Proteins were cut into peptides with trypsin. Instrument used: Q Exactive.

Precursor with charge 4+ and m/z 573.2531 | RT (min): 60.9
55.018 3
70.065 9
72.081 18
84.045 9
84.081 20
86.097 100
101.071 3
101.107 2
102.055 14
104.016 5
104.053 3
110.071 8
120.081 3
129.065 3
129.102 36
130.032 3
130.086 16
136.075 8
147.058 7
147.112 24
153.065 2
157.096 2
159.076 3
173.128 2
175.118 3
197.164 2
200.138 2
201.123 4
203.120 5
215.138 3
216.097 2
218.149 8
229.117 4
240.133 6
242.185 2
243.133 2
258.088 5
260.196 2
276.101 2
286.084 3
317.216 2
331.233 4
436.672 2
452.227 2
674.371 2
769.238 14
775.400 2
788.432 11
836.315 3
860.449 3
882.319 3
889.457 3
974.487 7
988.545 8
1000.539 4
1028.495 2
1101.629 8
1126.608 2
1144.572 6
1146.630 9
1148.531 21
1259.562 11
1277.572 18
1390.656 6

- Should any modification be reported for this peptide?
  Yes, this peptide has propionamide on C2, propionamide on C3 and propionamide on C10.

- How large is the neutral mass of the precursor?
  2288.983 Da, from (m/z − 1.00728) × 4.

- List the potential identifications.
  EC[Propionamide]C[Propionamide]HGDLLEC[Propionamide]ADDRADLAK, confident, 99%

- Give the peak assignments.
    84.05 imm. E-H2O
  84.08 imm. K-NH3
  86.10 imm. L/I
  101.11 imm. K
  102.06 a1
  110.07 imm. H
  129.10 y1-H2O
  130.09 y1-NH3
  147.11 y1
  200.14 y2-H2O
  201.12 y2-NH3
  215.14 int LE-CO
  218.15 y2
  229.12 int DL
  243.13 int LE
  276.10 a2
  286.08 b2-H2O
  331.23 y3
  452.23 y8²⁺
  769.24 b6-H2O
  882.32 b7-H2O
  974.49 y9
  1148.53 y10
  1259.56 y11-H2O
  1277.57 y11
  1390.66 y12

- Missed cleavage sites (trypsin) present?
  The number of missed sites is 1: after R14.

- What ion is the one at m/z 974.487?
  m/z: 974.487 | Ion: y9 | Description: the last 9 residues (ADDRADLAK), charge 1+